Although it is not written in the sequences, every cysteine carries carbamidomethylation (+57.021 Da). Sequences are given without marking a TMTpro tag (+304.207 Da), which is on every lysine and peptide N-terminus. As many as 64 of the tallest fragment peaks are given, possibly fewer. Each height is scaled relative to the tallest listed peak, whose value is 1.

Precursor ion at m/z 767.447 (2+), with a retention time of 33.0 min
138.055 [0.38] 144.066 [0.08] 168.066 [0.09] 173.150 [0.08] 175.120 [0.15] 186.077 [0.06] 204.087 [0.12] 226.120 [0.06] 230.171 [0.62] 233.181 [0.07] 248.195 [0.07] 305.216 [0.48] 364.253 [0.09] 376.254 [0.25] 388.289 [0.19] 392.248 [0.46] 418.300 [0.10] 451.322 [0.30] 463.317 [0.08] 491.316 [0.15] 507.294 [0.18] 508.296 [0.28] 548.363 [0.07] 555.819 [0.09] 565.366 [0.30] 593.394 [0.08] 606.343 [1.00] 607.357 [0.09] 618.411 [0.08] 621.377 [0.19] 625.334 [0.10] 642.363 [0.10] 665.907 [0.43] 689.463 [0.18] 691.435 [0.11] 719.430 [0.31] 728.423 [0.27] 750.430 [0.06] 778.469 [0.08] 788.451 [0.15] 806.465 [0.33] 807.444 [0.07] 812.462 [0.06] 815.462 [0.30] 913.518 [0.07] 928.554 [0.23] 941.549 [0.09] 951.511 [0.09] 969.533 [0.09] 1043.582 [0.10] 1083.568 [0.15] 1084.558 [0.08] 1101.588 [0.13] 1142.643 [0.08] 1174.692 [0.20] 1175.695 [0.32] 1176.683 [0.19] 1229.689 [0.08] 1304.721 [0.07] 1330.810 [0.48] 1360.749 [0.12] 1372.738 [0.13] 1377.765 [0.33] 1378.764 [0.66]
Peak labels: y1 = 451.322, y2 = 565.366, y3 = 728.423, y4 = 815.462, y5 = 928.554, y6 = 1043.582, y7 = 1142.643, b1 = 392.248, b2 = 491.316, b3 = 606.343, b4 = 719.430, b5 = 806.465, b6 = 969.533, b7 = 1083.568, b5-H2O = 788.451, b6-H2O = 951.511, a1 = 364.253, a2 = 463.317, a4 = 691.435, a5 = 778.469, tag ion = 305.216
Peptide call: SVDLSYNK (confidence 0.99)
PTMs: only the fixed ones; Monoisotopic mass: 1532.8696 Da; Matched intensity: 41%; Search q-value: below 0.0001; Taxon: Mus musculus

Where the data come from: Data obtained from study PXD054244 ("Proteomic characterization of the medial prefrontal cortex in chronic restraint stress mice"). The biological source of the sample is Mus musculus. The sample: material: medial prefrontal cortex. The digest was prepared with trypsin. The experiment used Orbitrap Fusion Lumos as its mass spectrometer.